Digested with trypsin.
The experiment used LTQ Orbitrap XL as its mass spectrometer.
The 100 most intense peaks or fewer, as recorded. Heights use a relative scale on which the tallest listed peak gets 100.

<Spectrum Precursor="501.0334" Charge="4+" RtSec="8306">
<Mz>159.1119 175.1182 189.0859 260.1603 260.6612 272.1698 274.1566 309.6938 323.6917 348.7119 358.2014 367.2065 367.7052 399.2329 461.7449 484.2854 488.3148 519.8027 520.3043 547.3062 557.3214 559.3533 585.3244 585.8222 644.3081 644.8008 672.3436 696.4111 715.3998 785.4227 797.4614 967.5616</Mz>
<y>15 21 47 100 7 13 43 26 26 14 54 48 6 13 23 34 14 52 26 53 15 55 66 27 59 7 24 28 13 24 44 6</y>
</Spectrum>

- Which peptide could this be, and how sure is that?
  HRGPVVSVMAGITHATLVR, secure

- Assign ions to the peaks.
  585.3244: y11++; 559.3533: y5+; 358.2014: b7-H2O++; 547.3062: b5+; 519.8027: y10++; 367.2065: b7++; 797.4614: y7+; 274.1566: b5++; 484.2854: y9++; 696.4111: y6+; 585.8222: y11++ iso1; 323.6917: b6++; 520.3043: y10++ iso1; 175.1182: y1+; 348.7119: y6++; 488.3148: y4+; 715.3998: b7-H2O+; 399.2329: y7++; 967.5616: y9+; 367.7052: b7++ iso1

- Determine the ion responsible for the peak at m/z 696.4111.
  The ion at m/z 696.4111 is y6+, corresponding to the last 6 residues (HATLVR), charge 1+.